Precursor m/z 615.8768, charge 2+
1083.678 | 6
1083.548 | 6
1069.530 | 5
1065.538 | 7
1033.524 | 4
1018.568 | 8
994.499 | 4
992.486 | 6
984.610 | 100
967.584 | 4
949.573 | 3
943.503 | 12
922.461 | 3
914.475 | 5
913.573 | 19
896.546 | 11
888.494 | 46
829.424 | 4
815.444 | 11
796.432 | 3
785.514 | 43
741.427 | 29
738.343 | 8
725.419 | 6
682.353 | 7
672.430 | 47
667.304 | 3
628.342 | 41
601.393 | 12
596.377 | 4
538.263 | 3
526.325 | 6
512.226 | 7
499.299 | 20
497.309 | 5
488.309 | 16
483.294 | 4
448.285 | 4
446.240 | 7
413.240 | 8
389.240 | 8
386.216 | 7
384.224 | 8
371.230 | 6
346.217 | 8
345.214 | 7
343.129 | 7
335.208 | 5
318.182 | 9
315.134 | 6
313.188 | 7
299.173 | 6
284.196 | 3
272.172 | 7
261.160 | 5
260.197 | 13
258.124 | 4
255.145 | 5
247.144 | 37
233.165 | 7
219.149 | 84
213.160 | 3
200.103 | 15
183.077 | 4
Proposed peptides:
- FVAQIAIVELK | firm, 99%
Mods: none; Elemental formula: C59H99N13O15; Mass error: +0.6 ppm; Share of listed intensity explained: 58%; Backbone bonds with an ion: 9 of 10; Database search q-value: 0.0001
What each peak is:
1083.678 | 6 y10
1083.548 | 6 n/a
1069.530 | 5 n/a
1065.538 | 7 n/a
1033.524 | 4 n/a
1018.568 | 8 n/a
994.499 | 4 n/a
992.486 | 6 n/a
984.610 | 100 y9
967.584 | 4 y9-NH3
949.573 | 3 n/a
943.503 | 12 n/a
922.461 | 3 n/a
914.475 | 5 n/a
913.573 | 19 y8
896.546 | 11 y8-NH3
888.494 | 46 n/a
829.424 | 4 n/a
815.444 | 11 n/a
796.432 | 3 n/a
785.514 | 43 y7
741.427 | 29 n/a
738.343 | 8 n/a
725.419 | 6 n/a
682.353 | 7 n/a
672.430 | 47 y6
667.304 | 3 n/a
628.342 | 41 n/a
601.393 | 12 y5
596.377 | 4 n/a
538.263 | 3 n/a
526.325 | 6 n/a
512.226 | 7 n/a
499.299 | 20 n/a
497.309 | 5 n/a
488.309 | 16 y4
483.294 | 4 n/a
448.285 | 4 y8-H2O²⁺
446.240 | 7 b4
413.240 | 8 int. AIVE
389.240 | 8 y3
386.216 | 7 n/a
384.224 | 8 int. AQIA
371.230 | 6 y3-H2O
346.217 | 8 n/a
345.214 | 7 n/a
343.129 | 7 n/a
335.208 | 5 n/a
318.182 | 9 b3
315.134 | 6 n/a
313.188 | 7 int. AQI
299.173 | 6 int. VAQ
284.196 | 3 int. AIV
272.172 | 7 n/a
261.160 | 5 n/a
260.197 | 13 y2
258.124 | 4 n/a
255.145 | 5 n/a
247.144 | 37 b2
233.165 | 7 n/a
219.149 | 84 a2
213.160 | 3 int. IV
200.103 | 15 int. AQ
183.077 | 4 n/a

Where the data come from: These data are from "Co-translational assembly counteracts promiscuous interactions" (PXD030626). Origin (species): Saccharomyces cerevisiae. Sample conditions: material: affinity pull-down eluate. The sample was digested using trypsin. Recorded on Orbitrap Fusion Lumos. Fragment peaks have been charge-reduced to 1+ wherever their charge could be determined.